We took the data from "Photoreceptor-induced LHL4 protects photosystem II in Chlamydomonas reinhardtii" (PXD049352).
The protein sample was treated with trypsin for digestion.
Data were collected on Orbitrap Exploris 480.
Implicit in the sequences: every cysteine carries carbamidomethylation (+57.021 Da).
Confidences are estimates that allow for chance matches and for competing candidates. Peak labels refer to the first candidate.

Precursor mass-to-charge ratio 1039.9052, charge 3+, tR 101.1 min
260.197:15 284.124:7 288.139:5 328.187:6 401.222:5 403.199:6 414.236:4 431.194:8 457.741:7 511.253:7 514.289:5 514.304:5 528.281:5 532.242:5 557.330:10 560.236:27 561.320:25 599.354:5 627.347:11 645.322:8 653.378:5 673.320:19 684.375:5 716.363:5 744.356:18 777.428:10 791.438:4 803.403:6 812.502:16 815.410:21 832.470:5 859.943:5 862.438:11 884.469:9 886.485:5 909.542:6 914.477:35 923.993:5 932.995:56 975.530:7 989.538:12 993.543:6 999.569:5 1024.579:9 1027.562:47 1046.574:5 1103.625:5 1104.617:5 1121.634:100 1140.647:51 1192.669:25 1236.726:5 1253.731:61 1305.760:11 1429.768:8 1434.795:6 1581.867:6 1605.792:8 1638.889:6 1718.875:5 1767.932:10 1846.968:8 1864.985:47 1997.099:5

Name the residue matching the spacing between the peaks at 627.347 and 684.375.
It works out to 57.028, which fits glycine (G) (residue mass 57.021).

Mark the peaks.
260.197,y2+
557.330,y5+
812.502,y7+
1024.579,y9+
1121.634,y10+
561.320,y10++
1192.669,y11+
1305.760,y12+
653.378,y12++
1434.795,y13+
1581.867,y14+
791.438,y14++
1638.889,y15+
1767.932,y16+
884.469,y16++
1864.985,y17+
932.995,y17++
989.538,y18++
414.236,b4+
528.281,b5+
627.347,b6+
684.375,b7+
815.410,b8+
914.477,b9+
457.741,b9++
1027.562,b10+
514.289,b10++
1140.647,b11+
1253.731,b12+
1997.099,b19+
1429.768,b27++
1103.625,y10-H2O+
1104.617,y10-NH3+
1846.968,y17-H2O+
923.993,y17-H2O++
284.124,b3-NH3+
511.253,b5-NH3+
599.354,a6+
886.485,a9+
999.569,a10+
288.139,internal VGM
401.222,internal GMVL
431.194,internal PEGF
560.236,internal PEGFE
673.320,internal PEGFEL

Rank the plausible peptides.
KGDLNVGMVLILPEGFELAPPDRVPAEIK (confident, 99%)

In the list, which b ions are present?
b4, b5, b6, b7, b8, b9, b10, b11, b12, b19 and b27.

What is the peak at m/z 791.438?
m/z 791.438: y14++, the last 14 residues (FELAPPDRVPAEIK), charge 2+.

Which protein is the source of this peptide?
Cytochrome f (petA, P23577), residues 97 to 125.

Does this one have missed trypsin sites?
2, after K1 and R23.